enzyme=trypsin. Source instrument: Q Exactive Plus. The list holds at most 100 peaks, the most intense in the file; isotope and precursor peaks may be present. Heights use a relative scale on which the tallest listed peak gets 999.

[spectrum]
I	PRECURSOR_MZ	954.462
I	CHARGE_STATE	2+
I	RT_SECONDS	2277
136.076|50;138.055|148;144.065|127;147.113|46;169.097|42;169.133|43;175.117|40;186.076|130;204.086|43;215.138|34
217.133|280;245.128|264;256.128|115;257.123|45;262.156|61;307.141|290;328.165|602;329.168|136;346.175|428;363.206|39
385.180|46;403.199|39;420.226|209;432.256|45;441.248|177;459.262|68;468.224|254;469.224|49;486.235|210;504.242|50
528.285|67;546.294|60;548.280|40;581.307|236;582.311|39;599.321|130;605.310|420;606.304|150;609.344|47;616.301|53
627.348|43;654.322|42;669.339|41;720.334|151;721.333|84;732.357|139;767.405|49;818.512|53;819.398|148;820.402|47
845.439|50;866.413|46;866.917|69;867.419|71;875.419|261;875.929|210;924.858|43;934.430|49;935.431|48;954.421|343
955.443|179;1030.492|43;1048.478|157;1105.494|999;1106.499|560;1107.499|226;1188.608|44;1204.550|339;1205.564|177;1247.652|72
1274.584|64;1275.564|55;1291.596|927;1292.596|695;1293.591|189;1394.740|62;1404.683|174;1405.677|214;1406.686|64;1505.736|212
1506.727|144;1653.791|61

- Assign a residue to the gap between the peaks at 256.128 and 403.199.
  The gap amounts to 147.071; the matching residue is phenylalanine (F) at residue mass 147.068.

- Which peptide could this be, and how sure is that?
  #1 SAPFTISVGNDVDGQIC(+57.02)K, 0.99

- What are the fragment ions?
  y1 147.113; y2 307.141; y3 420.226; y4 548.280; y5 605.310; y6 720.334; y7 819.398; y8 934.430; y9 1048.478; y10 1105.494; y11 1204.550; y12 1291.596; y13 1404.683; y14 1505.736; y16²⁺ 875.419; b3 256.128; b4 403.199; b5 504.242; b12 1188.608; y12-NH3 1274.584; y16-H2O²⁺ 866.413; y16-NH3²⁺ 866.917; b4-H2O 385.180; b5-H2O 486.235; b6-H2O 599.321; int(AP) 169.097; int(TI) 215.138; int(PF-CO) 217.133; int(PF) 245.128; int(PFT-H2O) 328.165; int(PFT) 346.175; int(PFTI) 459.262; int(PFTIS) 546.294; int(PFT-H2O) iso1 329.168; y6 iso1 721.333; y7 iso1 820.402; y16-NH3²⁺ iso1 867.419; y8 iso1 935.431; y10 iso1 1106.499; y10 iso2 1107.499; y11 iso1 1205.564; y12 iso1 1292.596; y12 iso2 1293.591; y13 iso1 1405.677; y13 iso2 1406.686; y14 iso1 1506.727

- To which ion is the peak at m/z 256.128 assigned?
  The peak at m/z 256.128 is assigned to b3, which represents the first 3 residues (SAP), charge 1+.

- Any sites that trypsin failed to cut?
  None.

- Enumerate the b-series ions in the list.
  b3, b4, b5 and b12.

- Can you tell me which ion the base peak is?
  m/z 1105.494 is identified as y10, representing the last 10 residues (GNDVDGQICK), charge 1+.